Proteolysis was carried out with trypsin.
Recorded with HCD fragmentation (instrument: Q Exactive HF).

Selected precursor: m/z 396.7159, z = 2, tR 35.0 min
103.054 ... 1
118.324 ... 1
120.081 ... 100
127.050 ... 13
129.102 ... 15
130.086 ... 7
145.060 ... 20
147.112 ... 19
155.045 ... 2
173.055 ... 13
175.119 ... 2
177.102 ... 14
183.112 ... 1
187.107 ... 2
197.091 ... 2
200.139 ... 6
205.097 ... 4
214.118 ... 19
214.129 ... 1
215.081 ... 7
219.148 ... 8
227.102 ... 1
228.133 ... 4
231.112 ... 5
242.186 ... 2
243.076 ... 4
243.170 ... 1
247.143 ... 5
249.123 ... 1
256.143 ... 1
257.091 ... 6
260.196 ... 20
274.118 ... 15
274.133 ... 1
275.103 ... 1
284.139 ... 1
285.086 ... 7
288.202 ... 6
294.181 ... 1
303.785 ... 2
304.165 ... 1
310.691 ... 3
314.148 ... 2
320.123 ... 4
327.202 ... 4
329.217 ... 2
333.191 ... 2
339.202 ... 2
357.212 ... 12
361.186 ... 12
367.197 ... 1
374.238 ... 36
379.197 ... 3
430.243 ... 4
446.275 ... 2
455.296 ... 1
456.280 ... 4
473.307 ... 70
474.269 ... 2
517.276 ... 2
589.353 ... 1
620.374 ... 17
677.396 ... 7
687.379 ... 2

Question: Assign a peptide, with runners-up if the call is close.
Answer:
- DGFVNLK: confident

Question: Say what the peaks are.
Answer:
- 147.112: y(1)
- 260.196: y(2)
- 374.238: y(3)
- 473.307: y(4)
- 620.374: y(5)
- 310.691: y(5) 2+
- 677.396: y(6)
- 339.202: y(6) 2+
- 173.055: b(2)
- 320.123: b(3)
- 129.102: y(1)-H2O
- 130.086: y(1)-NH3
- 242.186: y(2)-H2O
- 243.170: y(2)-NH3
- 357.212: y(3)-NH3
- 455.296: y(4)-H2O
- 456.280: y(4)-NH3
- 155.045: b(2)-H2O
- 145.060: a(2)
- 177.102: internal-GF-CO
- 200.139: internal-NL-CO
- 205.097: internal-GF
- 214.118: internal-VN
- 219.148: internal-FV-CO
- 228.133: internal-NL
- 247.143: internal-FV
- 304.165: internal-GFV
- 327.202: internal-VNL
- 361.186: internal-FVN
- 474.269: internal-FVNL
- 120.081: Imm-F

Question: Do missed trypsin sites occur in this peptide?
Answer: No.

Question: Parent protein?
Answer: Reticulocalbin-3 (LOC116294961, A0A6P8HQ76, Actinia tenebrosa), residues 201 to 207 (not unique: other genes encoding it, 1).

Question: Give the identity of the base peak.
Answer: m/z 120.081 corresponds to Imm-F, i.e. the immonium ion of phenylalanine.

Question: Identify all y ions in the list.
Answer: y1, y2, y3, y4, y5 and y6.